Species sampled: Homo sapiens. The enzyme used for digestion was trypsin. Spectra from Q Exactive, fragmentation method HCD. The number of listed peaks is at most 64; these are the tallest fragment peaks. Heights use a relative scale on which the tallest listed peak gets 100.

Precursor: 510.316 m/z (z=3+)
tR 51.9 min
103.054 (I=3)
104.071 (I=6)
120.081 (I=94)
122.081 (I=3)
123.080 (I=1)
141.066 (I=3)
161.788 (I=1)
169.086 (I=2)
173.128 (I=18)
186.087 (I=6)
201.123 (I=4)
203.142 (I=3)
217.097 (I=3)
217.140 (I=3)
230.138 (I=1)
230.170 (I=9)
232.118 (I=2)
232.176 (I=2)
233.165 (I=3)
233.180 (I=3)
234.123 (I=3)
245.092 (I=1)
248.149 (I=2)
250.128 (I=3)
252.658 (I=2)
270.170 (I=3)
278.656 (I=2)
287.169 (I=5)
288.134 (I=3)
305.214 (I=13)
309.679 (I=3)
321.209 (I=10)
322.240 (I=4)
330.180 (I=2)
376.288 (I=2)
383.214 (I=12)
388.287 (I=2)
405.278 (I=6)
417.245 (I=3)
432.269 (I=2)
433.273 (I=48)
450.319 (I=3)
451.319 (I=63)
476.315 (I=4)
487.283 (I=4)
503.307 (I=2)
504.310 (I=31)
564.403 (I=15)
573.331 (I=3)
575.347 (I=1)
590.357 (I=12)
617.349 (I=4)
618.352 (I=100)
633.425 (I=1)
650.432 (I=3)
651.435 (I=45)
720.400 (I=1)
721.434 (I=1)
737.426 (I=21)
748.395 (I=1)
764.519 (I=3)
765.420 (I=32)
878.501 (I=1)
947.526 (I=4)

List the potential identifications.
#1 (tmtpro)-QANFISIK(tmtpro) | 99%

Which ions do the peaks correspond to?
120.081 -> Imm-F; 173.128 -> int IS-CO; 186.087 -> int AN; 201.123 -> int IS; 305.214 -> cleaved tag; 405.278 -> a1; 433.273 -> b1; 451.319 -> y1; 476.315 -> a2; 487.283 -> b2-NH3; 504.310 -> b2; 564.403 -> y2; 590.357 -> a3; 618.352 -> b3; 633.425 -> y3-H2O; 651.435 -> y3; 737.426 -> a4; 748.395 -> b4-NH3; 764.519 -> y4; 765.420 -> b4; 878.501 -> b5; 947.526 -> b6-H2O

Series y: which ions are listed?
y1, y2, y3 and y4.